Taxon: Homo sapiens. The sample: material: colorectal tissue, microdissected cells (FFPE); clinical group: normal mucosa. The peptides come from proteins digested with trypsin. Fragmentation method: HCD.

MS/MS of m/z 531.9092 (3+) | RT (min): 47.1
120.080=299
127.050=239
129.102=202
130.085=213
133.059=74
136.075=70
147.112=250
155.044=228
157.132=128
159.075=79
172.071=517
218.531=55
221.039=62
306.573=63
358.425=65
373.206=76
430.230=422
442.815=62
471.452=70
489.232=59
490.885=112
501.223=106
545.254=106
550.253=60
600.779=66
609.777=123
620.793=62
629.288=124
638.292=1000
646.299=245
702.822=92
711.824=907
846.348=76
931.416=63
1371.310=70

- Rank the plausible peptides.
  GNFGTRDAETDGPEK - very high

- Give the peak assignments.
  120.080 immonium F; 129.102 y1-H2O; 130.085 y1-NH3; 147.112 y1; 155.044 b2-NH3; 159.075 internal GT; 172.071 b2; 373.206 y3; 430.230 y4; 545.254 y5; 550.253 y10-H2O^2; 600.779 y11-H2O^2; 609.777 y11^2; 629.288 y12-H2O^2; 638.292 y12^2; 646.299 y6; 702.822 y13-H2O^2; 711.824 y13^2

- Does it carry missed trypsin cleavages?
  Cleavage was missed after R6, for a total of 1.

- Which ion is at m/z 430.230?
  The annotation at m/z 430.230 is y4, which stands for the last 4 residues (GPEK), charge 1+.

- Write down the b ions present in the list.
  b2.

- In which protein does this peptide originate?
  Pumilio homolog 2 (PUM2, Q8TB72), residues 114 to 128.